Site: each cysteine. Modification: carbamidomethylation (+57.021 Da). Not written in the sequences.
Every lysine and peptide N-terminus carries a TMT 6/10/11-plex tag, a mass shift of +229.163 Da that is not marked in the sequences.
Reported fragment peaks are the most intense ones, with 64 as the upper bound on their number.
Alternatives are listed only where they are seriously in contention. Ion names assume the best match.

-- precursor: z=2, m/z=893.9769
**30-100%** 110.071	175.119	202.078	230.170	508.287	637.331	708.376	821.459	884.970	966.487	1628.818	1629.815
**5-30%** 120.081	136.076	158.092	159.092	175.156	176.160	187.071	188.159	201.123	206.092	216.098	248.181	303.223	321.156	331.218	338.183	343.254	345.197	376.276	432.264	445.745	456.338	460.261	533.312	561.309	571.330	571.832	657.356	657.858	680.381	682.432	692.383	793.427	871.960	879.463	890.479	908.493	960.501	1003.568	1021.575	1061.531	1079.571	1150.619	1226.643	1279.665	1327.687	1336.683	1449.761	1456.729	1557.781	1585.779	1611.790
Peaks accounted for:
y1: 175.119
y2: 338.183
y4: 508.287
y5: 637.331
y7: 879.463
y8: 966.487
y9: 1079.571
y10: 1226.643
y11: 1327.687
y12: 1456.729
b1: 331.218
b2: 460.261
b3: 561.309
b4: 708.376
b5: 821.459
b6: 908.493
b7: 1021.575
b8: 1150.619
b9: 1279.665
b10: 1336.683
b11: 1449.761
y1-NH3: 158.092
y2-NH3: 321.156
b6-H2O: 890.479
b7-H2O: 1003.568
a1: 303.223
a2: 432.264
a3: 533.312
a4: 680.381
p-H2O++: 884.970
int Q[+0.9840]G: 187.071
int IS: 201.123
imm. F: 120.081
imm. Y: 136.076
intact tag: 230.170
Candidate: TETFISLEQ[+0.9840]GIYR
Probability: 0.99
Mods: deamidation on Q9 | Elemental formula: C78[13C]4H128N17[15N]O26 | Monoisotopic mass: 1785.9352 Da | Precursor mass error: +2.3 ppm | Bonds covered: 12 of 12 | Observed mass: 1785.939 Da | Residues whose order the peaks leave open: none

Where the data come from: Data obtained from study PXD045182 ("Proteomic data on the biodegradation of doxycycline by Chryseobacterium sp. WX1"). organism=Chryseobacterium sp. P567. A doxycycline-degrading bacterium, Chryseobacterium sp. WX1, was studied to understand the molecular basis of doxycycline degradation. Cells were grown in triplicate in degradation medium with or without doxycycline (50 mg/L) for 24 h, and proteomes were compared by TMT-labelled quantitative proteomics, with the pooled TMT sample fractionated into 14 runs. Sample conditions: strain: WX1; material: cells; time: 24 h; medium: doxycycline degradation medium. The peptides result from digestion with trypsin. Mass spectrometer: Orbitrap Exploris 480. Fragmentation method: HCD.